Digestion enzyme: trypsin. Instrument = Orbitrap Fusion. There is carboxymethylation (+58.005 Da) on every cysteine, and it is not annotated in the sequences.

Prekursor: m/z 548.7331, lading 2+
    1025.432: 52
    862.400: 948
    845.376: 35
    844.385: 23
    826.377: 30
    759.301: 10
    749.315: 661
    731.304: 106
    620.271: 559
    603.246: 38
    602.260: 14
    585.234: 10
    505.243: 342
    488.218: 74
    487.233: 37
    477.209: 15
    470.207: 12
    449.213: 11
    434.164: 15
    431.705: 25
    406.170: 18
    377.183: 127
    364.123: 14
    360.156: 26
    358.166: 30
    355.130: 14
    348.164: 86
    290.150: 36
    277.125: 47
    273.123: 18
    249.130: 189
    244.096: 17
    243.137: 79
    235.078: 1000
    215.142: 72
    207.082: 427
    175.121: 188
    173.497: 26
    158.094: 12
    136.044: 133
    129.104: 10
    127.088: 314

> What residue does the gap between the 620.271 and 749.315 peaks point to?
The interval measures 129.044 and matches glutamate (E), residue mass 129.043.

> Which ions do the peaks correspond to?
235.078 b2, 862.400 y7, 749.315 y6, 620.271 y5, 207.082 a2, 505.243 y4, 249.130 int M(+31.99)L-28, 175.121 y1, 377.183 y3, 731.304 y6-18, 348.164 b3, 243.137 int LE, 488.218 y4-17, 215.142 int LE-28, 1025.432 y8, 277.125 int M(+31.99)L, 603.246 y5-17, 487.233 y4-18, 290.150 y2, 845.376 y7-17, 358.166 int LED, 360.156 y3-17, 431.705 y7^2+, 844.385 y7-18, 406.170 int M(+31.99)LE, 273.123 y2-17, 244.096 int DQ, 477.209 b4, 602.260 y5-18, 158.094 y1-17, 449.213 a4

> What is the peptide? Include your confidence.
AM(+31.99)LEDQSDR
Assignment confidence: high

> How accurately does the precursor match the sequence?
We calculate m/z 548.7324, so the error is +1.3 ppm.

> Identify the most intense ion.
The ion observed at m/z 235.078 is b2. It represents the first 2 residues (AM), charge 1+.

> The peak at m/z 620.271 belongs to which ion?
mz=620.271; ion=y5; description=the last 5 residues (DQSDR), charge 1+